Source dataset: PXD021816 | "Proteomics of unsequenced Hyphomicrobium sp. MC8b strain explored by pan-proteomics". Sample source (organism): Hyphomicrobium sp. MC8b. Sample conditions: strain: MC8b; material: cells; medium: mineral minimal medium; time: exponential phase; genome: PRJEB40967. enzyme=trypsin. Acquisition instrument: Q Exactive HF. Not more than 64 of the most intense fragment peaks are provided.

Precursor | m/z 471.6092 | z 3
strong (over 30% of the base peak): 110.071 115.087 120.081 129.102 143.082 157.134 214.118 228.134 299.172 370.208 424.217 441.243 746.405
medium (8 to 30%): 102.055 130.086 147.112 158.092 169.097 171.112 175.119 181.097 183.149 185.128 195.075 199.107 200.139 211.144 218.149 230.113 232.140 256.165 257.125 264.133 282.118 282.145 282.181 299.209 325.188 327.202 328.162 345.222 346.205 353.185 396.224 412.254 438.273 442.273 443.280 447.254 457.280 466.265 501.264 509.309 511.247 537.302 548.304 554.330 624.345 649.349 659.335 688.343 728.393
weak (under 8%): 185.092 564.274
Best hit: AAALNIIPTTTGAAK
Conf.: 99%
Modified residues: none; Molecular formula: C62H109N17O20; Monoisotopic mass: 1411.8035 Da; Precursor error: +1.6 ppm; Intensity explained: 50%; Bonds covered: 12 of 14; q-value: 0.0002; Protein match: Glyceraldehyde-3-phosphate dehydrogenase (SAMN04488557_0847, A0A1I7MZG2); Precursor neutral mass: 1411.806 Da; Order not shown by the fragments: G12-A13
Assigned peaks:
y8: 746.405
internal ALN: 299.172
b3: 214.118
a2: 115.087
b2: 143.082
y1-18: 129.102
b5-17: 424.217
internal AALN: 370.208
b5: 441.243
y2-18: 200.139
y4: 346.205
y6: 548.304
y5: 447.254
y1: 147.112
y7: 649.349
b4: 327.202
b6: 554.330
y2: 218.149
y8-18: 728.393
b6-17: 537.302
a4: 299.209
internal ALNI: 412.254
internal AAL: 256.165
internal NIIP: 438.273
y1-17: 130.086
internal TGA: 230.113